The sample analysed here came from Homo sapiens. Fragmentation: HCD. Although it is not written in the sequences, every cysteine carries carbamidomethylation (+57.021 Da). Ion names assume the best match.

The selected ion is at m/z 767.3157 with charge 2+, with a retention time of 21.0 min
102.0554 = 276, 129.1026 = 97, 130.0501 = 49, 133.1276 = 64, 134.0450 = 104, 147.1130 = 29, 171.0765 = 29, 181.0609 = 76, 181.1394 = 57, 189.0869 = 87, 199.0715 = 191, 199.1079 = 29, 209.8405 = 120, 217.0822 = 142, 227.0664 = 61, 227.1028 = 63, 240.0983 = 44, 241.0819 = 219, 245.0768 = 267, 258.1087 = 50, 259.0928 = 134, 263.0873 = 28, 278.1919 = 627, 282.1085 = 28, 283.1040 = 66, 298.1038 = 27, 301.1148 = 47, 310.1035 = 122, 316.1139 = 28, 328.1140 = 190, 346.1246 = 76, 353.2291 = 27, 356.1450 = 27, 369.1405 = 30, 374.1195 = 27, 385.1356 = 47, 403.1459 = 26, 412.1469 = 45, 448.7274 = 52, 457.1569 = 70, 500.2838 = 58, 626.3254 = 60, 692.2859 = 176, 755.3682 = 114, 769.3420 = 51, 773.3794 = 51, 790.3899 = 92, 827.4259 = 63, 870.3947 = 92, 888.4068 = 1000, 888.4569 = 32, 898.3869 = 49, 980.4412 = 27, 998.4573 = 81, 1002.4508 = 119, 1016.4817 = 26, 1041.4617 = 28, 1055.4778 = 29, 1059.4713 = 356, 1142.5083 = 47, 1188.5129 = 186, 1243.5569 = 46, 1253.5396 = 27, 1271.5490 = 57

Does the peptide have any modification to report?
No, none to report.

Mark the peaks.
134.0450 = y1 | 263.0873 = y2 | 692.2859 = y6 | 888.4068 = y8 | 1002.4508 = y9 | 1059.4713 = y10 | 1188.5129 = y11 | 217.0822 = b2 | 346.1246 = b3 | 998.4573 = b9 | 1055.4778 = b10 | 1142.5083 = b11 | 1271.5490 = b12 | 245.0768 = y2-H2O | 374.1195 = y3-H2O | 870.3947 = y8-H2O | 1041.4617 = y10-H2O | 199.0715 = b2-H2O | 328.1140 = b3-H2O | 457.1569 = b4-H2O | 980.4412 = b9-H2O | 1253.5396 = b12-H2O | 102.0554 = a1 | 189.0869 = a2 | 1243.5569 = a12 | 241.0819 = internal-EE-H2O | 259.0928 = internal-EE | 283.1040 = internal-EGN-H2O | 298.1038 = internal-EEG-H2O | 301.1148 = internal-EGN | 316.1139 = internal-EEG | 353.2291 = internal-PVR | 403.1459 = internal-SEEG | 626.3254 = internal-PVRGSE

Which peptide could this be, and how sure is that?
- ESEEGNPVRGSEED 0.99

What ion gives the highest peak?
The ion at m/z 888.4068 is y8, corresponding to the last 8 residues (PVRGSEED), charge 1+.

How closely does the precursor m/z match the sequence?
Against the calculated m/z of 767.3186, the error is -3.8 ppm.

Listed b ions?
b2, b3, b9, b10, b11 and b12.